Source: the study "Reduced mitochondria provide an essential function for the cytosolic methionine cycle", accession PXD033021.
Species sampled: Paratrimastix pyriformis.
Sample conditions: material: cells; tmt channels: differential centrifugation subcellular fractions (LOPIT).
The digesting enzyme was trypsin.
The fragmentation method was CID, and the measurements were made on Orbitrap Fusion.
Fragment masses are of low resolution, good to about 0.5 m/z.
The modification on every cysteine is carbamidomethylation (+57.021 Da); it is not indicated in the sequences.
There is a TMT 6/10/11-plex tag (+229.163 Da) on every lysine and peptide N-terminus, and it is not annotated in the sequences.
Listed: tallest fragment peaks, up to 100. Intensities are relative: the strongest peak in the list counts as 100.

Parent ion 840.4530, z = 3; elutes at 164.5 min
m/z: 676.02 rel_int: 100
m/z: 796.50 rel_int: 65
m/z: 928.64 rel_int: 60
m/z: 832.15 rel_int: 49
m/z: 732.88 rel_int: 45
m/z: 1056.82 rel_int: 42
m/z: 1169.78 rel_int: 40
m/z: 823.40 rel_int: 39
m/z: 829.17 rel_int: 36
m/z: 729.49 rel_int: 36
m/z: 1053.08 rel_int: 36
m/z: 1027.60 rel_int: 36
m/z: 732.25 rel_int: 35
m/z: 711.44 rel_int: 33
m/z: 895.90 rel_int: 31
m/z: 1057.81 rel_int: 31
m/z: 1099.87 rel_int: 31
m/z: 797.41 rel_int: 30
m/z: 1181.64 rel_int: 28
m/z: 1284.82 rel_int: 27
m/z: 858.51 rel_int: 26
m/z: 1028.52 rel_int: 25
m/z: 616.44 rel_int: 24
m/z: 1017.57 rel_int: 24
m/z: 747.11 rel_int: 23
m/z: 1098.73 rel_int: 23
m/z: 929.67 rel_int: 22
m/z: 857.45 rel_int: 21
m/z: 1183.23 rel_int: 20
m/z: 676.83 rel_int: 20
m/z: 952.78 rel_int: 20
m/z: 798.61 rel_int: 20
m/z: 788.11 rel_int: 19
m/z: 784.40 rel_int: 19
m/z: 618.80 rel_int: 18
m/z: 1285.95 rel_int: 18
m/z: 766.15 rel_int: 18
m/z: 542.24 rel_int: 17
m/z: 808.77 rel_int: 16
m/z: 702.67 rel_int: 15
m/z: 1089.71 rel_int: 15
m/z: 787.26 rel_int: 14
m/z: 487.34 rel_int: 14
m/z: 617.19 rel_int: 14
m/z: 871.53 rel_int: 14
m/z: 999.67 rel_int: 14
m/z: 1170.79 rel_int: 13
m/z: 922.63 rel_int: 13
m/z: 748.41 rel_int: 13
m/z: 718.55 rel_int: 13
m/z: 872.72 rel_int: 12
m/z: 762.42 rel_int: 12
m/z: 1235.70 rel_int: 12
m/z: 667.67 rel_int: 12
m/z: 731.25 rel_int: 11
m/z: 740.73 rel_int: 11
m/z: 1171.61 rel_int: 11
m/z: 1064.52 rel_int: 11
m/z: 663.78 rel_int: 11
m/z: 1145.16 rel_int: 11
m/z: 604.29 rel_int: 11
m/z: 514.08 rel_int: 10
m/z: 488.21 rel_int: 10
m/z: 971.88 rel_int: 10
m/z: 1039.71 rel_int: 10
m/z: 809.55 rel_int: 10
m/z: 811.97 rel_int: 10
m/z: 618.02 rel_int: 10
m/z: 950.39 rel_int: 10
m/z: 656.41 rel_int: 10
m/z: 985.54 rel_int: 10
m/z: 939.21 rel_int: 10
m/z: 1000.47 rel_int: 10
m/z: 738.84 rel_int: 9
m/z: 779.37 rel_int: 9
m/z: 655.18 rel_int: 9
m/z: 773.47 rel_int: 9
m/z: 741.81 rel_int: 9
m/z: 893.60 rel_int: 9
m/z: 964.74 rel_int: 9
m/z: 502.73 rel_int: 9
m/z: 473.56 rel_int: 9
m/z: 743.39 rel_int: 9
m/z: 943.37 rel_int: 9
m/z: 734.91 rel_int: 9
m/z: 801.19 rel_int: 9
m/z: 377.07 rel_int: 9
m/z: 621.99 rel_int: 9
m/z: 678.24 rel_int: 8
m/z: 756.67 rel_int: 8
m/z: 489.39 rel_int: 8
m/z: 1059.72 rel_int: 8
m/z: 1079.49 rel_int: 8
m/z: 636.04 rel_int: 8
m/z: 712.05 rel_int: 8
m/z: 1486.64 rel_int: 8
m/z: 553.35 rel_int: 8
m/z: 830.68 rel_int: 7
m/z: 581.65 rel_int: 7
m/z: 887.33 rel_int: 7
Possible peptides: {"IAQLEQDAHDLQAQLEAALGR": "99%"}
PTMs: only the fixed ones; Share of listed intensity explained: 45%; Backbone bonds with an ion: 10 of 20; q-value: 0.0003; Protein's organism: Paratrimastix pyriformis; Order not shown by the fragments: I1-D7, A17-R21
Identified fragments: y5 at 487.34 | y6 at 616.44 | b10(2+) at 676.02 | y13(2+) at 711.44 | y7 at 729.49 | b11(2+) at 732.88 | y14(2+) at 747.11 | b12(2+) at 796.50 | b13(2+) at 832.15 | y8 at 857.45 | b14-H2O(2+) at 887.33 | b14(2+) at 895.90 | y9 at 928.64 | y9 13C at 929.67 | b15(2+) at 952.78 | a7 at 999.67 | b7 at 1027.60 | b7 13C at 1028.52 | y10 at 1056.82 | y10 13C at 1057.81 | b8 at 1098.73 | y11 at 1169.78 | y11 13C at 1170.79 | b9 at 1235.70 | y12 at 1284.82 | y12 13C at 1285.95